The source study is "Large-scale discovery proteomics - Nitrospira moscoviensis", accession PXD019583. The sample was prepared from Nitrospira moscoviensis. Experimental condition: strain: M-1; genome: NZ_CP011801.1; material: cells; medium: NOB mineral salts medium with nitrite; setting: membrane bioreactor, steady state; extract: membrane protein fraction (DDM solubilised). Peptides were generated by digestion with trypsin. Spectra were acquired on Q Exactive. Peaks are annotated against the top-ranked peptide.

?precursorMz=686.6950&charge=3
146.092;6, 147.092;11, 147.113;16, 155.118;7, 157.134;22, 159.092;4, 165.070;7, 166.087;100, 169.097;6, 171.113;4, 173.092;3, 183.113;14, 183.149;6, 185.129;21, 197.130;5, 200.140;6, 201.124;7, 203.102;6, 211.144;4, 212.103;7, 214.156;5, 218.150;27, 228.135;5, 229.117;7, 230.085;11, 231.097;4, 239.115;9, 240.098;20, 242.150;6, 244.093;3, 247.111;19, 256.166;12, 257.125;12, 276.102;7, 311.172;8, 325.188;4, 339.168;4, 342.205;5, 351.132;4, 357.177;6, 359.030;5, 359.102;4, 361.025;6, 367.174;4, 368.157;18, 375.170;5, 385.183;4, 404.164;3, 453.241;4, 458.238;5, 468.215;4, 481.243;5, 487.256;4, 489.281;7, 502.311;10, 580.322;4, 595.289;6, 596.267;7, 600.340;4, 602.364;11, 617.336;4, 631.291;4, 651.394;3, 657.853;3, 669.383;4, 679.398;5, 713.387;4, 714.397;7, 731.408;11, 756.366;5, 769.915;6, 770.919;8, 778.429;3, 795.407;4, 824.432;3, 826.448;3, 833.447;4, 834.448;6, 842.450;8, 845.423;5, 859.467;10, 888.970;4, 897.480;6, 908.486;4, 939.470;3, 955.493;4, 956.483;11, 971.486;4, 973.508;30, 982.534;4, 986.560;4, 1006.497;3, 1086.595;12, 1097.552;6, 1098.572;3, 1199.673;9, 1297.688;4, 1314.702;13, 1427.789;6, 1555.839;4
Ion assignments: 147.11 is y1; 183.11 is b2-CH4SO; 200.14 is y2-H2O; 201.12 is y2-NH3; 218.15 is y2; 247.11 is b2; 311.17 is b3-CH4SO; 342.21 is int(IDL); 357.18 is int(QID); 375.17 is b3; 385.18 is int(QQQ); 487.26 is y8²⁺; 489.28 is y4; 600.34 is y10²⁺; 602.36 is y5; 631.29 is b5; 657.85 is y11²⁺; 713.39 is y6-H2O; 714.40 is y12²⁺; 731.41 is y6; 769.92 is y13-NH3²⁺; 778.43 is y13²⁺; 833.45 is y14-H2O²⁺; 842.45 is y14²⁺; 859.47 is y7; 897.48 is y15-H2O²⁺; 908.49 is b8-CH4SO; 955.49 is y8-H2O; 956.48 is b16²⁺; 971.49 is y16-NH3²⁺; 973.51 is y8; 1086.60 is y9; 1199.67 is y10; 1297.69 is y11-NH3; 1314.70 is y11; 1427.79 is y12; 1555.84 is y13
First choice: VM[+15.9949]QQQIDLLNQELRDAK
How sure: 99%
PTMs: oxidation on M2
Monoisotopic mass: 2057.0575 Da
Share of listed intensity explained: 38%
Organism: Nitrospira moscoviensis
Measured neutral mass: 2057.063 Da